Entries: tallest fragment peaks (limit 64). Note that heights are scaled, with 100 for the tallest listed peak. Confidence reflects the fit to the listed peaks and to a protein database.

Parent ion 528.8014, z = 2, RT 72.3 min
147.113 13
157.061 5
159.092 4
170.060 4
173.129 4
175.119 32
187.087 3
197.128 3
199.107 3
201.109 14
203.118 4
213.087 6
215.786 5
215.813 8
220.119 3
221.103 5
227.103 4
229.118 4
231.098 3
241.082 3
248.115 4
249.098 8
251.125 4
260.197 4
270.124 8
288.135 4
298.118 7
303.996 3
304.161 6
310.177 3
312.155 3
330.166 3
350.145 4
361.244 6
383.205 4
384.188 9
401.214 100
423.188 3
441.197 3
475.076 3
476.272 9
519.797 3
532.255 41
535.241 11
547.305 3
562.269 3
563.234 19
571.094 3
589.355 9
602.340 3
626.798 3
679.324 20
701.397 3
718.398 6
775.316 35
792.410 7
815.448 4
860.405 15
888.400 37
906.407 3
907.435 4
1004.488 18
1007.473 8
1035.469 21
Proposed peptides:
- QLNVQWLR (0.85)
- QLNEQRLR (0.05)
PTMs: none; Monoisotopic mass: 1055.5876 Da; Explained intensity: 8%; Protein's organism: Bos taurus; Order taken from the database: Q1-L2, Q5-L7
Labelled peaks for the first candidate:
147.113 13 unassigned
157.061 5 unassigned
159.092 4 immonium W
170.060 4 unassigned
173.129 4 unassigned
175.119 32 y1
187.087 3 unassigned
197.128 3 unassigned
199.107 3 unassigned
201.109 14 unassigned
203.118 4 unassigned
213.087 6 unassigned
215.786 5 unassigned
215.813 8 unassigned
220.119 3 unassigned
221.103 5 unassigned
227.103 4 unassigned
229.118 4 unassigned
231.098 3 unassigned
241.082 3 unassigned
248.115 4 unassigned
249.098 8 unassigned
251.125 4 unassigned
260.197 4 unassigned
270.124 8 unassigned
288.135 4 unassigned
298.118 7 unassigned
303.996 3 unassigned
304.161 6 unassigned
310.177 3 unassigned
312.155 3 unassigned
330.166 3 unassigned
350.145 4 unassigned
361.244 6 unassigned
383.205 4 unassigned
384.188 9 unassigned
401.214 100 unassigned
423.188 3 unassigned
441.197 3 unassigned
475.076 3 unassigned
476.272 9 unassigned
519.797 3 precursor-H2O++
532.255 41 unassigned
535.241 11 unassigned
547.305 3 unassigned
562.269 3 unassigned
563.234 19 unassigned
571.094 3 unassigned
589.355 9 unassigned
602.340 3 y4
626.798 3 unassigned
679.324 20 unassigned
701.397 3 y5
718.398 6 unassigned
775.316 35 unassigned
792.410 7 unassigned
815.448 4 y6
860.405 15 unassigned
888.400 37 unassigned
906.407 3 unassigned
907.435 4 unassigned
1004.488 18 unassigned
1007.473 8 unassigned
1035.469 21 unassigned
Another precursor seems to contribute: EWQHPDLFMPER (3+), giving 304.161 (y2) | 401.214 (y3) | 532.255 (y4) | 679.324 (y5) | 792.410 (y6) | 906.407 (b7) | 907.435 (y7) | 1004.488 (y8)

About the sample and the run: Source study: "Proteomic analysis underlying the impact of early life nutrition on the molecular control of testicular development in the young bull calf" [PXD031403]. Sample origin: Bos taurus. The sample: material: testes parenchyma. Cleaved with trypsin. The instrument was Q Exactive, and the fragmentation method was HCD.